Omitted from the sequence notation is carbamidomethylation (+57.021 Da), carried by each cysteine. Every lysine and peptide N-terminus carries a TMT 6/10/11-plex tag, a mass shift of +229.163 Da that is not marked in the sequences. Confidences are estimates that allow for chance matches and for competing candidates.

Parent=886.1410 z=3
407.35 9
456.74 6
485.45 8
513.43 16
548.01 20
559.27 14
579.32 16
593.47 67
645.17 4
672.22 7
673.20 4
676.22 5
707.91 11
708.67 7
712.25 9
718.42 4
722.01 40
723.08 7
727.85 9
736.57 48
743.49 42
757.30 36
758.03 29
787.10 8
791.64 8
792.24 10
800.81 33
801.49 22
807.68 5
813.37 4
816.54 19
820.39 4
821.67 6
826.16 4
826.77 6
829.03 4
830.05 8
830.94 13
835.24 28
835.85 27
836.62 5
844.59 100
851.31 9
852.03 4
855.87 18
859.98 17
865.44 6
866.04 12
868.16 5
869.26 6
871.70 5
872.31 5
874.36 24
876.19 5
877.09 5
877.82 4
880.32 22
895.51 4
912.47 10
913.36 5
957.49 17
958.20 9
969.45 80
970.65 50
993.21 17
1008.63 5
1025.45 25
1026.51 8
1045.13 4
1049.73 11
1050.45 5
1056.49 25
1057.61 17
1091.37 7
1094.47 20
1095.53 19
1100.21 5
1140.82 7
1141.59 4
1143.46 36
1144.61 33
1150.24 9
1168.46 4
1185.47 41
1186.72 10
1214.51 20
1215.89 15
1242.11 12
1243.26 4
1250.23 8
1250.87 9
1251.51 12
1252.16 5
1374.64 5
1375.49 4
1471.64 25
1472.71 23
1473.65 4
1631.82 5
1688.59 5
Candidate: GLRQEVICPCASSPEALTVAIR, almost certain, 99%
Chemical formula: C110[13C]4H195N32[15N]O35S2 | Error: -1.0 ppm | Bond coverage: 14 of 21 | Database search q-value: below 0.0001 | Protein match: Disco interacting protein 2 homolog C (Dip2c, E9PWR4) | Protein's organism: Mus musculus | Precursor neutral mass: 2655.401 Da | Order not fixed by the main ion series: G1-E5, T18-I21
Fragment assignments:
407.35: b5++
456.74: b6++
485.45: y9++
513.43: b7++
559.27: y5
593.47: b8++
672.22: y6
673.20: y6 isotope
722.01: b10++
736.57: y14++
743.49: y7
757.30: b11++
792.24: b12-NH3++ or b12-H2O++
800.81: b12++
813.37: b5
816.54: y15++
844.59: b13++
872.31: y8
880.32: precursor-H2O+++
912.47: b6
957.49: b15++
969.45: y9
993.21: b16++
1025.45: b7
1026.51: b7 isotope
1049.73: b17++
1056.49: y10
1057.61: y10 isotope
1143.46: y11
1168.46: b8-NH3
1214.51: y12
1242.11: b21++
1374.64: y13
1375.49: y13 isotope
1471.64: y14
1472.71: y14 isotope

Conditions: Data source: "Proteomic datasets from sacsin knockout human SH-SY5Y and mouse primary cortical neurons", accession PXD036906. Taxon: Mus musculus. Enzyme: trypsin. For these spectra the fragmentation method was CID. The fragment scans are low resolution (about ±0.5 m/z).